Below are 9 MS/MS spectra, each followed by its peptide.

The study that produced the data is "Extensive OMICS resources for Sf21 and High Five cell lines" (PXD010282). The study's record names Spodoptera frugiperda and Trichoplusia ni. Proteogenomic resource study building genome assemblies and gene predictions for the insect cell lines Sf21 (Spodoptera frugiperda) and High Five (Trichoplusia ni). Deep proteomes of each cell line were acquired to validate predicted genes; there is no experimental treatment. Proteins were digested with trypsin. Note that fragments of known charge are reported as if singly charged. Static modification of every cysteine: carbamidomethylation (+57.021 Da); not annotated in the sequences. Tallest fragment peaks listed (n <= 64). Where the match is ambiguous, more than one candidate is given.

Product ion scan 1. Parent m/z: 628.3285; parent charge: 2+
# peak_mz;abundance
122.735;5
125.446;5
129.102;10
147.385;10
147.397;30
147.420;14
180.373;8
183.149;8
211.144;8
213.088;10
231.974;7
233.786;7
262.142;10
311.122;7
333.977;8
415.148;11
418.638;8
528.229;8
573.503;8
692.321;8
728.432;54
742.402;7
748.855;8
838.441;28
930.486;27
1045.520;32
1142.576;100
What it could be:
* LPDSDPAVKADK | very likely, 90%
Precursor error: -2.5 ppm; Share of listed intensity explained: 62%; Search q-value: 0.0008; Observed mass: 1254.642 Da
Fragment matches:
262.14	y2
728.43	y7
930.49	y9
1045.52	y10
1142.58	y11
211.14	b2
528.23	b5
129.10	y1-18
183.15	a2
213.09	int. PD
415.15	int. PDSD

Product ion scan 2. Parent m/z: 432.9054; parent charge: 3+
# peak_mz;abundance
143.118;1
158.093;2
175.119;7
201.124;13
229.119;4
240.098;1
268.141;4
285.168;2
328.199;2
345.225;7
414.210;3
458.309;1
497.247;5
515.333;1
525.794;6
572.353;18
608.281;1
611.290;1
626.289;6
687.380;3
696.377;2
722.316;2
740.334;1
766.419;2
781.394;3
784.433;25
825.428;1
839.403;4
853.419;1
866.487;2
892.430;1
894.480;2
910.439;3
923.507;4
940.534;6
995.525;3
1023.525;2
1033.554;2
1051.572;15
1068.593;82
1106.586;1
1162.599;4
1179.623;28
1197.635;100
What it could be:
* VEQRPDGGIGIR | near certain, 99%
Precursor error: -0.2 ppm; Share of listed intensity explained: 88%; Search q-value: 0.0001; Observed mass: 1295.694 Da
Fragment matches:
175.12	y1
345.23	y3
458.31	y4
515.33	y5
572.35	y6
687.38	y7
784.43	y8
940.53	y9
1068.59	y10
1197.64	y11
229.12	b2
839.40	b8
158.09	y1-17
328.20	y3-17
766.42	y8-18
923.51	y9-17
1051.57	y10-17
525.79	y10-18(2+)
1179.62	y11-18
201.12	a2
285.17	int. QR
414.21	int. EQR
497.25	int. QRPD

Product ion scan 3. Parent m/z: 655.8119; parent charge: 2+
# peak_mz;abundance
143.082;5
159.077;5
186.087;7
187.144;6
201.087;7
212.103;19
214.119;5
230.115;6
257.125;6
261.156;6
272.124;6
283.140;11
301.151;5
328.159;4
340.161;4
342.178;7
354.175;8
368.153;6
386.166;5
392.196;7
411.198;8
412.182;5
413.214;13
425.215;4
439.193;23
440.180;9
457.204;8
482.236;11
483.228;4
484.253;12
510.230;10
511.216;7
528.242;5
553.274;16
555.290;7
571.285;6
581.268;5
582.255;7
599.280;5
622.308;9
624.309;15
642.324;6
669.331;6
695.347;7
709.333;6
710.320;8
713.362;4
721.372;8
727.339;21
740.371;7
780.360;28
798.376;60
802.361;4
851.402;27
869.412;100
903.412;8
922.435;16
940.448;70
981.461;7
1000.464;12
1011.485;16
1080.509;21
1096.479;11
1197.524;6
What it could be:
* LTDEMVMVMGGK | very likely, 90%
Precursor error: +0.9 ppm; Share of listed intensity explained: 10%; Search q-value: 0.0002; Observed mass: 1309.609 Da
Fragment matches:
261.16	y3
392.20	y4
622.31	y6
721.37	y7
981.46	y9
1096.48	y10
1197.52	y11
599.28	y11(2+)
482.24	y9-18(2+)
802.36	b7-18
187.14	a2

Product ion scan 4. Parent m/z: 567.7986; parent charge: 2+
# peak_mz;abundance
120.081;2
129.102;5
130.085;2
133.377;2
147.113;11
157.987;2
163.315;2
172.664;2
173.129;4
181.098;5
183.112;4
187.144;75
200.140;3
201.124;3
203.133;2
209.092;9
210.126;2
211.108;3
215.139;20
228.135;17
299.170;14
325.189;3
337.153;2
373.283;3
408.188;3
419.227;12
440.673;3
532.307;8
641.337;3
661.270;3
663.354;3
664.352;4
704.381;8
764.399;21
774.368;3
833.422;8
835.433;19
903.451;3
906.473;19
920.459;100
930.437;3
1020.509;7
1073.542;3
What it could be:
* TLSEDSELLK | near certain, 99%
Precursor error: +0.9 ppm; Share of listed intensity explained: 56%; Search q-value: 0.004; Observed mass: 1133.583 Da
Fragment matches:
147.11	y1
373.28	y3
704.38	y6
833.42	y7
920.46	y8
215.14	b2
129.10	y1-18
130.09	y1-17
187.14	a2
173.13	int. LS-28
183.11	int. LS-18
201.12	int. LS

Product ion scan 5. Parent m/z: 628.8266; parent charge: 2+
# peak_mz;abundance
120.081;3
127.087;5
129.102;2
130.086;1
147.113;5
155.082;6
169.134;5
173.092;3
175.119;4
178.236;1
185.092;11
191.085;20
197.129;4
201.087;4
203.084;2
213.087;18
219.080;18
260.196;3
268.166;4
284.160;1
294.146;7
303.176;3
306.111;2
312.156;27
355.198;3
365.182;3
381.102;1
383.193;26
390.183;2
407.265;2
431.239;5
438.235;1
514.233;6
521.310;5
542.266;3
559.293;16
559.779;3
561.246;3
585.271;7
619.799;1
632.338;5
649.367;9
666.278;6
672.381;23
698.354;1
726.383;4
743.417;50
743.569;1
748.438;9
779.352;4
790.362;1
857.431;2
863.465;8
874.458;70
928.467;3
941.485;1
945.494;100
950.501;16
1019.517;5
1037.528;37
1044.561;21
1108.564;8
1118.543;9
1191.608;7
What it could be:
* DPVAMALQQQR | near certain, 99%
Precursor error: +3.5 ppm; Share of listed intensity explained: 66%; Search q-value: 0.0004; Observed mass: 1255.639 Da
Fragment matches:
175.12	y1
303.18	y2
431.24	y3
559.29	y4
672.38	y5
743.42	y6
874.46	y7
945.49	y8
1044.56	y9
213.09	b2
312.16	b3
383.19	b4
514.23	b5
585.27	b6
698.35	b7
542.27	y4-17
726.38	y6-17
857.43	y7-17
928.47	y8-17
294.15	b3-18
365.18	b4-18
185.09	a2
284.16	a3
355.20	a4
169.13	int. PV-28
197.13	int. PV
203.08	int. AM
268.17	int. PVA

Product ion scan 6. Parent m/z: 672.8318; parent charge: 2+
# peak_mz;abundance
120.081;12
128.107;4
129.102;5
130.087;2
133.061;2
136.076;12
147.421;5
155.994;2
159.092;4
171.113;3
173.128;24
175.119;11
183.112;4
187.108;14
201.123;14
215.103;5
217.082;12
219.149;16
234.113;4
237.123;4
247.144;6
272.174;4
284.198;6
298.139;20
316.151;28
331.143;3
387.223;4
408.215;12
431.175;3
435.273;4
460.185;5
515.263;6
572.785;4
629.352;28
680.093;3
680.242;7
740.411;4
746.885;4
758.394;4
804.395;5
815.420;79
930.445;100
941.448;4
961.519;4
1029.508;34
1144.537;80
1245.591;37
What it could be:
* VTDVCVNVDAPR | near certain, 99%
Precursor error: -1.0 ppm; Share of listed intensity explained: 60%; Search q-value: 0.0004; Observed mass: 1343.649 Da
Fragment matches:
175.12	y1
272.17	y2
930.45	y8
1029.51	y9
515.26	y9(2+)
1144.54	y10
1245.59	y11
201.12	b2
316.15	b3
183.11	b2-18
298.14	b3-18
173.13	a2
187.11	int. DV-28
215.10	int. DV
217.08	int. TD

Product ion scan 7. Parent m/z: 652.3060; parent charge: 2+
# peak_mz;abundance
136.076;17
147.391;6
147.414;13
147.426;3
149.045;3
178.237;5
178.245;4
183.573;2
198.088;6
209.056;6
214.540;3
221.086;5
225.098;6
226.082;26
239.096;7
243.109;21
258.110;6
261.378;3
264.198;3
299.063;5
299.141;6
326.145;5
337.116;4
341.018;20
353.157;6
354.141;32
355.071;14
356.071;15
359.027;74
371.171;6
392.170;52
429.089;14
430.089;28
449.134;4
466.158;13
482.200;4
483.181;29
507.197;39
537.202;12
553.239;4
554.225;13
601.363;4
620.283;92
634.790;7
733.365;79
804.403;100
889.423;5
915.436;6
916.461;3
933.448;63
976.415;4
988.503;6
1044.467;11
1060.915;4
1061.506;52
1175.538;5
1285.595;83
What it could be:
* QNQEAILDCGR | near certain, 99%
Precursor error: -0.9 ppm; Share of listed intensity explained: 61%; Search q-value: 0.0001; Observed mass: 1302.597 Da
Fragment matches:
392.17	y3
507.20	y4
620.28	y5
733.37	y6
804.40	y7
933.45	y8
1061.51	y9
1175.54	y10
243.11	b2
371.17	b3
915.44	y8-18
1044.47	y9-17
225.10	b2-18
226.08	b2-17
353.16	b3-18
354.14	b3-17
482.20	b4-18
483.18	b4-17
553.24	b5-18
554.23	b5-17
258.11	int. QE

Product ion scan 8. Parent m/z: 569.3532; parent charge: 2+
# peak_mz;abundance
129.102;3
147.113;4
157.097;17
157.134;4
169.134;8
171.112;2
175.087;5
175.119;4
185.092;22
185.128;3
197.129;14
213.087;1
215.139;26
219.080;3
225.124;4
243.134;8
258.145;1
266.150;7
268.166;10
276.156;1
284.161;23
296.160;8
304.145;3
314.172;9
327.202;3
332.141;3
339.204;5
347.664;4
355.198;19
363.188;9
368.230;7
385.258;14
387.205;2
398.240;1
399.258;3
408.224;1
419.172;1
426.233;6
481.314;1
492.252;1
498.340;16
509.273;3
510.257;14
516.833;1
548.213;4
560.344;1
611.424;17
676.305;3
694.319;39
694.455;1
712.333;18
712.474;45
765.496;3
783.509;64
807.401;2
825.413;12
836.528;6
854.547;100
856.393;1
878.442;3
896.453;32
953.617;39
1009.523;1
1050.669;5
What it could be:
* SPVAATLLPLR | near certain, 99%
Precursor error: +0.1 ppm; Share of listed intensity explained: 71%; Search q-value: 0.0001; Observed mass: 1136.692 Da
Fragment matches:
175.12	y1
385.26	y3
498.34	y4
611.42	y5
712.47	y6
783.51	y7
854.55	y8
953.62	y9
1050.67	y10
185.09	b2
284.16	b3
355.20	b4
426.23	b5
368.23	y3-17
481.31	y4-17
694.46	y6-18
765.50	y7-18
836.53	y8-18
516.83	y10-18(2+)
266.15	b3-18
408.22	b5-18
509.27	b6-18
157.10	a2
327.20	a4
398.24	a5
560.34	prec-18(2+)
169.13	int. PV-28
171.11	int. VA
197.13	int. PV
215.14	int. TL
268.17	int. PVA
339.20	int. PVAA
399.26	int. ATLL

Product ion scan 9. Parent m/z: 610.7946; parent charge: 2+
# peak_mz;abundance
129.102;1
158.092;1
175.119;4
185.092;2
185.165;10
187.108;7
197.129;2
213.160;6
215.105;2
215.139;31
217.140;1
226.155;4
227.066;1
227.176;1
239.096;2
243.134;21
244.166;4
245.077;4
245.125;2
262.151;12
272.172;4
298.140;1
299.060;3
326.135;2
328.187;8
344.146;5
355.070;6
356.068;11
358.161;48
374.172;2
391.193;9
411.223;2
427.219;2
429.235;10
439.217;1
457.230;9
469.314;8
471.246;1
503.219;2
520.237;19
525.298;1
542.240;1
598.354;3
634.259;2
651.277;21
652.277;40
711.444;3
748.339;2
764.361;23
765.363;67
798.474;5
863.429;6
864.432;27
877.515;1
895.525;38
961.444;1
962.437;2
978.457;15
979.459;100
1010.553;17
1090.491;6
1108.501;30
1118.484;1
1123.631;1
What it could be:
* LEDVLMEESR | near certain, 99%
Precursor error: -0.7 ppm; Share of listed intensity explained: 37%; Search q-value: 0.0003; Observed mass: 1219.575 Da
Fragment matches:
175.12	y1
262.15	y2
391.19	y3
520.24	y4
651.28	y5
764.36	y6
863.43	y7
978.46	y8
243.13	b2
358.16	b3
457.23	b4
158.09	y1-17
245.13	y2-17
439.22	b4-18
215.14	a2
429.24	a4
326.14	int. EDV-18
328.19	int. DVL
344.15	int. EDV
374.17	int. LME
503.22	int. LMEE